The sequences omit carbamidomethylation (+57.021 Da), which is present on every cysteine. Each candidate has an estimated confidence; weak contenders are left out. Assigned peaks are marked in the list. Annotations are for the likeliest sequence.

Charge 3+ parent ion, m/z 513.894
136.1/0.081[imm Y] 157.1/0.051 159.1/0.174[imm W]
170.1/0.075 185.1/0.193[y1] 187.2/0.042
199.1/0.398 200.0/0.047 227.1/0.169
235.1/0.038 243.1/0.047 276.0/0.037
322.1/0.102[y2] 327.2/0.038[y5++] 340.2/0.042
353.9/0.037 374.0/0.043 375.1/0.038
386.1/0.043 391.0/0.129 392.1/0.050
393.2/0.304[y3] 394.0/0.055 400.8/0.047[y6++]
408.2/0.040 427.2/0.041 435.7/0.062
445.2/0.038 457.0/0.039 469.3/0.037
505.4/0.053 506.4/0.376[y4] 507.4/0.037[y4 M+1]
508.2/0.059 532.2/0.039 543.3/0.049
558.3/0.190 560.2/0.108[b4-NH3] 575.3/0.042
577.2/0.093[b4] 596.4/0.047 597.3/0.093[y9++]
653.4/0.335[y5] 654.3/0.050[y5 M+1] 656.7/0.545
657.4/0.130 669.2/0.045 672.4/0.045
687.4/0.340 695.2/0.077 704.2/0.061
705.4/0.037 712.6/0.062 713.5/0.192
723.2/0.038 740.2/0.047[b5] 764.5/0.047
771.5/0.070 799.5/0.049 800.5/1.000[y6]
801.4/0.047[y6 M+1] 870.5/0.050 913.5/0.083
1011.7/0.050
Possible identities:
  WCDDYFFIAHR[Label:13C(6)15N(4)], 0.99
Explained intensity: 44%
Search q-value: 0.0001
From protein: Oxygen-dependent coproporphyrinogen-III oxidase, mitochondrial (CPOX, P36551)
Protein positions: 318-328
Taxon: Homo sapiens
Precursor neutral mass: 1538.660 Da
Stretches of unproven order: W1-C2

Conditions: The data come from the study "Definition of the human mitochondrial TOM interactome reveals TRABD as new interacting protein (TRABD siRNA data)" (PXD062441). The sample under study is from Homo sapiens. The sample: strain: HEK293 Flp-In T-REx; material: whole cell lysate; medium: SILAC DMEM high glucose with 10% dialyzed FBS; time: 72 h after siRNA transfection; silac mix: TRABD siRNA versus non-targeting siRNA. Digested with trypsin. Peptides were fragmented with HCD and the spectra were recorded on Orbitrap Ascend. MS2 resolution: low (0.5 m/z tolerance).